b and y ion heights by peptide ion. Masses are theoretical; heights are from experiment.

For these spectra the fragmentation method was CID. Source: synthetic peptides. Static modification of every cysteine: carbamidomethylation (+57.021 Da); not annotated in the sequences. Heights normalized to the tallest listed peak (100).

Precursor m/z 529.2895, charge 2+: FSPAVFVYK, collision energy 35
m/z 235.1077 intensiteit 8 (b_2)
m/z 412.2393 intensiteit 100 (y_7²⁺)
m/z 455.7553 intensiteit 2 (y_8²⁺)
m/z 502.2660 intensiteit 2 (b_5)
m/z 556.3130 intensiteit 2 (y_4)
m/z 655.3813 intensiteit 2 (y_5)
m/z 726.4185 intensiteit 1 (y_6)
m/z 823.4713 intensiteit 25 (y_7)

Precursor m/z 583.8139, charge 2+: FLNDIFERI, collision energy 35
m/z 261.1598 intensiteit 30 (b_2)
m/z 288.2030 intensiteit 14 (y_2)
m/z 339.2027 intensiteit 2 (y_5²⁺)
m/z 375.2027 intensiteit 10 (b_3)
m/z 417.2456 intensiteit 25 (y_3)
m/z 453.7376 intensiteit 20 (y_7²⁺)
m/z 490.2296 intensiteit 25 (b_4)
m/z 510.2797 intensiteit 11 (y_8²⁺)
m/z 518.2665 intensiteit 44 (b_8²⁺)
m/z 564.3140 intensiteit 99 (y_4)
m/z 603.3137 intensiteit 23 (b_5)
m/z 677.3981 intensiteit 24 (y_5)
m/z 750.3821 intensiteit 7 (b_6)
m/z 792.4250 intensiteit 21 (y_6)
m/z 879.4247 intensiteit 5 (b_7)
m/z 906.4680 intensiteit 100 (y_7)
m/z 1019.5520 intensiteit 2 (y_8)
m/z 1035.5258 intensiteit 4 (b_8)

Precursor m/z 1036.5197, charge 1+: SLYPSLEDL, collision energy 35
m/z 489.2555 intensiteit 2 (y_4)
m/z 661.3555 intensiteit 11 (b_6)
m/z 673.3403 intensiteit 100 (y_6)
m/z 790.3981 intensiteit 16 (b_7)
m/z 836.4036 intensiteit 42 (y_7)
m/z 905.4251 intensiteit 11 (b_8)

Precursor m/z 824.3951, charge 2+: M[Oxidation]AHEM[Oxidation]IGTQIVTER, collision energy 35
m/z 304.1616 intensiteit 3 (y_2)
m/z 356.1387 intensiteit 10 (b_3)
m/z 405.2092 intensiteit 24 (y_3)
m/z 423.7376 intensiteit 5 (y_7²⁺)
m/z 452.1886 intensiteit 8 (b_8²⁺)
m/z 485.1813 intensiteit 19 (b_4)
m/z 504.2776 intensiteit 27 (y_4)
m/z 516.2179 intensiteit 15 (b_9²⁺)
m/z 617.3617 intensiteit 7 (y_5)
m/z 622.2941 intensiteit 7 (b_11²⁺)
m/z 632.2167 intensiteit 19 (b_5)
m/z 646.8294 intensiteit 3 (y_11²⁺)
m/z 672.8179 intensiteit 8 (b_12²⁺)
m/z 715.3588 intensiteit 100 (y_12²⁺)
m/z 737.3392 intensiteit 7 (b_13²⁺)
m/z 745.4203 intensiteit 39 (y_6)
m/z 750.8774 intensiteit 19 (y_13²⁺)
m/z 802.3222 intensiteit 27 (b_7)
m/z 846.4680 intensiteit 12 (y_7)
m/z 903.3699 intensiteit 3 (b_8)
m/z 903.4894 intensiteit 73 (y_8)
m/z 1016.5735 intensiteit 22 (y_9)
m/z 1031.4285 intensiteit 5 (b_9)
m/z 1144.5126 intensiteit 7 (b_10)
m/z 1163.6089 intensiteit 20 (y_10)
m/z 1243.5809 intensiteit 20 (b_11)
m/z 1292.6515 intensiteit 27 (y_11)
m/z 1344.6287 intensiteit 5 (b_12)
m/z 1429.7104 intensiteit 3 (y_12)
m/z 1473.6713 intensiteit 14 (b_13)

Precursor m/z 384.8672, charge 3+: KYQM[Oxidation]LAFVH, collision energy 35
m/z 156.0768 intensiteit 29 (y_1)
m/z 201.6104 intensiteit 3 (y_3²⁺)
m/z 237.1290 intensiteit 7 (y_4²⁺)
m/z 255.1452 intensiteit 6 (y_2)
m/z 284.1334 intensiteit 22 (b_4²⁺)
m/z 292.1656 intensiteit 3 (b_2)
m/z 293.6710 intensiteit 5 (y_5²⁺)
m/z 340.6754 intensiteit 51 (b_5²⁺)
m/z 367.1887 intensiteit 37 (y_6²⁺)
m/z 376.1940 intensiteit 96 (b_6²⁺)
m/z 402.2136 intensiteit 100 (y_3)
m/z 420.2242 intensiteit 7 (b_3)
m/z 431.2180 intensiteit 3 (y_7²⁺)
m/z 449.7282 intensiteit 2 (b_7²⁺)
m/z 473.2507 intensiteit 60 (y_4)
m/z 499.2624 intensiteit 3 (b_8²⁺)
m/z 512.7497 intensiteit 9 (y_8²⁺)
m/z 567.2595 intensiteit 41 (b_4)
m/z 586.3348 intensiteit 10 (y_5)
m/z 680.3436 intensiteit 18 (b_5)
m/z 751.3807 intensiteit 2 (b_6)

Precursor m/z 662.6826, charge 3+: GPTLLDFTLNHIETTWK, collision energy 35
m/z 256.1292 intensiteit 2 (b_3)
m/z 369.2133 intensiteit 2 (b_4)
m/z 482.2973 intensiteit 3 (b_5)
m/z 514.7616 intensiteit 2 (y_8²⁺)
m/z 571.3036 intensiteit 3 (y_9²⁺)
m/z 597.3243 intensiteit 2 (b_6)
m/z 605.3168 intensiteit 100 (b_11²⁺)
m/z 621.8275 intensiteit 6 (y_10²⁺)
m/z 695.3617 intensiteit 8 (y_11²⁺)
m/z 744.3926 intensiteit 3 (b_7)
m/z 752.8752 intensiteit 41 (y_12²⁺)
m/z 777.4141 intensiteit 2 (y_6)
m/z 809.4172 intensiteit 65 (y_13²⁺)
m/z 865.9592 intensiteit 27 (y_14²⁺)
m/z 916.4831 intensiteit 22 (y_15²⁺)

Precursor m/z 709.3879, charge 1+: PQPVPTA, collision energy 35
m/z 226.1186 intensiteit 28 (b_2)
m/z 288.1554 intensiteit 58 (y_3)
m/z 323.1714 intensiteit 6 (b_3)
m/z 422.2398 intensiteit 100 (b_4)
m/z 484.2766 intensiteit 86 (y_5)
m/z 519.2925 intensiteit 3 (b_5)
m/z 612.3351 intensiteit 3 (y_6)
m/z 620.3402 intensiteit 12 (b_6)

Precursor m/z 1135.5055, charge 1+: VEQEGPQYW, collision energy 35
m/z 368.1605 intensiteit 1 (y_2)
m/z 486.2195 intensiteit 1 (b_4)
m/z 543.2409 intensiteit 2 (b_5)
m/z 593.2719 intensiteit 26 (y_4)
m/z 640.2937 intensiteit 1 (b_6)
m/z 650.2933 intensiteit 27 (y_5)
m/z 768.3522 intensiteit 18 (b_7)
m/z 779.3359 intensiteit 13 (y_6)
m/z 907.3945 intensiteit 24 (y_7)
m/z 931.4156 intensiteit 100 (b_8)

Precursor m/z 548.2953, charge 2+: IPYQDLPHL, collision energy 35
m/z 211.1441 intensiteit 3 (b_2)
m/z 269.1608 intensiteit 5 (y_2)
m/z 366.2136 intensiteit 10 (y_3)
m/z 374.2074 intensiteit 2 (b_3)
m/z 443.2269 intensiteit 8 (y_7²⁺)
m/z 479.2976 intensiteit 7 (y_4)
m/z 482.7480 intensiteit 74 (b_8²⁺)
m/z 491.7533 intensiteit 100 (y_8²⁺)
m/z 502.2660 intensiteit 3 (b_4)
m/z 594.3246 intensiteit 7 (y_5)
m/z 617.2930 intensiteit 12 (b_5)
m/z 722.3832 intensiteit 5 (y_6)
m/z 730.3770 intensiteit 6 (b_6)
m/z 827.4298 intensiteit 4 (b_7)
m/z 885.4465 intensiteit 12 (y_7)
m/z 964.4887 intensiteit 2 (b_8)
m/z 982.4993 intensiteit 5 (y_8)

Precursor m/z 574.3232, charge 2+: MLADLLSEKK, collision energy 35
m/z 245.1318 intensiteit 23 (b_2)
m/z 275.2078 intensiteit 18 (y_2)
m/z 316.1689 intensiteit 11 (b_3)
m/z 359.2289 intensiteit 3 (y_6²⁺)
m/z 404.2504 intensiteit 3 (y_3)
m/z 431.1959 intensiteit 19 (b_4)
m/z 452.2609 intensiteit 25 (y_8²⁺)
m/z 491.2824 intensiteit 25 (y_4)
m/z 508.8029 intensiteit 20 (y_9²⁺)
m/z 544.2800 intensiteit 10 (b_5)
m/z 604.3665 intensiteit 23 (y_5)
m/z 657.3640 intensiteit 9 (b_6)
m/z 717.4505 intensiteit 33 (y_6)
m/z 744.3961 intensiteit 2 (b_7)
m/z 832.4775 intensiteit 26 (y_7)
m/z 873.4387 intensiteit 13 (b_8)
m/z 903.5146 intensiteit 100 (y_8)
m/z 1001.5336 intensiteit 6 (b_9)
m/z 1016.5986 intensiteit 11 (y_9)

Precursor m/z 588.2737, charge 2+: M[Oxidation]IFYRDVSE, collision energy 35
m/z 235.0925 intensiteit 40 (y_2)
m/z 261.1267 intensiteit 27 (b_2)
m/z 334.1609 intensiteit 3 (y_3)
m/z 384.6798 intensiteit 10 (y_6²⁺)
m/z 408.1952 intensiteit 23 (b_3)
m/z 421.6969 intensiteit 5 (b_6²⁺)
m/z 449.1878 intensiteit 4 (y_4)
m/z 458.2140 intensiteit 10 (y_7²⁺)
m/z 471.2311 intensiteit 79 (b_7²⁺)
m/z 514.7560 intensiteit 39 (y_8²⁺)
m/z 571.2585 intensiteit 34 (b_4)
m/z 605.2889 intensiteit 18 (y_5)
m/z 727.3596 intensiteit 8 (b_5)
m/z 768.3522 intensiteit 46 (y_6)
m/z 842.3865 intensiteit 8 (b_6)
m/z 915.4207 intensiteit 100 (y_7)
m/z 941.4550 intensiteit 98 (b_7)
m/z 1028.4869 intensiteit 29 (b_8)

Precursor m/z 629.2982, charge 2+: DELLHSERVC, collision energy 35
m/z 179.0485 intensiteit 5 (y_1)
m/z 245.0768 intensiteit 17 (b_2)
m/z 348.1716 intensiteit 7 (b_6²⁺)
m/z 358.1609 intensiteit 15 (b_3)
m/z 394.1794 intensiteit 22 (y_6²⁺)
m/z 412.6929 intensiteit 5 (b_7²⁺)
m/z 434.2180 intensiteit 8 (y_3)
m/z 450.7214 intensiteit 12 (y_7²⁺)
m/z 471.2449 intensiteit 12 (b_4)
m/z 490.7434 intensiteit 20 (b_8²⁺)
m/z 507.2635 intensiteit 25 (y_8²⁺)
m/z 540.2776 intensiteit 39 (b_9²⁺)
m/z 563.2606 intensiteit 32 (y_4)
m/z 571.7848 intensiteit 100 (y_9²⁺)
m/z 608.3038 intensiteit 61 (b_5)
m/z 650.2927 intensiteit 49 (y_5)
m/z 695.3359 intensiteit 15 (b_6)
m/z 787.3516 intensiteit 83 (y_6)
m/z 824.3785 intensiteit 8 (b_7)
m/z 900.4356 intensiteit 20 (y_7)
m/z 980.4796 intensiteit 3 (b_8)
m/z 1013.5197 intensiteit 5 (y_8)
m/z 1079.5480 intensiteit 12 (b_9)